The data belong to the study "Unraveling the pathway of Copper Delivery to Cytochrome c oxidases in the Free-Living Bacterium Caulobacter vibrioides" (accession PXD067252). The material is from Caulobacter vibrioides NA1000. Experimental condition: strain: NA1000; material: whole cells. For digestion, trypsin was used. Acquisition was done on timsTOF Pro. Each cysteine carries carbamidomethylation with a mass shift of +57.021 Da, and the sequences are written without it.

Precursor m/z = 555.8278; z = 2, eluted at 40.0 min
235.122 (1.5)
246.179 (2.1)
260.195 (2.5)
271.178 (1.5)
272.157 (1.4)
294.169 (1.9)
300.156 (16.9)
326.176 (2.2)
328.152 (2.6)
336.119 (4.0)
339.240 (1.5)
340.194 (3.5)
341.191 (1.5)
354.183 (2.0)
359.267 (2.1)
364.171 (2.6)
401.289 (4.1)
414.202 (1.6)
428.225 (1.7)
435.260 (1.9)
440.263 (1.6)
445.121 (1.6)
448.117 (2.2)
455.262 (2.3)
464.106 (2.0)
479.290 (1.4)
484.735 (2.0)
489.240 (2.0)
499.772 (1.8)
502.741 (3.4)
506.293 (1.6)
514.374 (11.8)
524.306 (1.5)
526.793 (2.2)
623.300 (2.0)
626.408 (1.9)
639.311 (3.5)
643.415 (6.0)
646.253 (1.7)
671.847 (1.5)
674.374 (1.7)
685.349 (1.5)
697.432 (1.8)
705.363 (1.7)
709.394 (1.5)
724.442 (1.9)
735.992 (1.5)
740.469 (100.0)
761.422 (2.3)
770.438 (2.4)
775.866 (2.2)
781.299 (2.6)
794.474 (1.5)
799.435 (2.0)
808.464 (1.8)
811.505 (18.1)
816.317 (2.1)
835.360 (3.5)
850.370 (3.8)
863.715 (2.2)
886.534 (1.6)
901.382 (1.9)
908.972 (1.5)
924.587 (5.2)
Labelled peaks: 271.18 -> y2-NH3 | 300.16 -> b3 | 401.29 -> y3 | 514.37 -> y4 | 643.42 -> y5 | 740.47 -> y6 | 794.47 -> y7-NH3 | 811.51 -> y7 | 924.59 -> y8
Putative IDs:
#1 ADLAPEILLR - 99%
Error: -3.1 ppm
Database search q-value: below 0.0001
Source protein: ABC transporter ATP-binding cassette domain protein (CCNA_03389, A0A0H3CCZ3)
Residues: 221-230
Taxon: Caulobacter vibrioides
Precursor neutral mass: 1109.641 Da
Residues the ladder does not order: A1-D2, L8-R10